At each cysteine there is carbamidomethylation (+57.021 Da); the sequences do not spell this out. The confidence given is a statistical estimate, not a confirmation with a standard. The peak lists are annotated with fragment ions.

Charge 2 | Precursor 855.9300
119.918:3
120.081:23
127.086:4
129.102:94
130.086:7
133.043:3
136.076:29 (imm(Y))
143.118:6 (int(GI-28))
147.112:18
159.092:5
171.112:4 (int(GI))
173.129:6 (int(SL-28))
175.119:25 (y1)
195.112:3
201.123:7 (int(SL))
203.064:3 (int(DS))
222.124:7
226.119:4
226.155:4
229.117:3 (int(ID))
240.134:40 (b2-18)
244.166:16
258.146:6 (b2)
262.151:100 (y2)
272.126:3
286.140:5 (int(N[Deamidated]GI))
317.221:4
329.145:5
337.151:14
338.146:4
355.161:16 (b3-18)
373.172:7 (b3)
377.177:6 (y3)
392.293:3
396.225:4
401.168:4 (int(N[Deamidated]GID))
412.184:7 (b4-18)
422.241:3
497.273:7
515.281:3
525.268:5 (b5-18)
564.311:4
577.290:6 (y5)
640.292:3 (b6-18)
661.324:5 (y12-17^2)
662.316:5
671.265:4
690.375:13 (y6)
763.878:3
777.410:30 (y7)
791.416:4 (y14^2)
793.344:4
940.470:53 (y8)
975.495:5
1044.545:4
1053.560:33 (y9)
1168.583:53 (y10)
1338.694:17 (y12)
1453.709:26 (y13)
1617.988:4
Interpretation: EKN[Deamidated]GIDIYSLTVDSR 99%
Molecular formula: C73H119N19O28
Calculated mass: 1709.8472 Da
Explained intensity: 65%
From protein: Inter-alpha-trypsin inhibitor heavy chain H4 (ITIH4, Q14624)
Residues: 29-43
Protein's organism: Homo sapiens
Observed mass: 1709.845 Da
Order taken from the database: G4-I5, T11-V12

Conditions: The material is from Homo sapiens. Sample details: material: lung tissue; clinical group: adjacent non-tumor lung; method: label-free LC-MS/MS, Q Exactive, basic reversed-phase fractionation; fraction: bRPLC fraction 12. The experiment used HCD for fragmentation.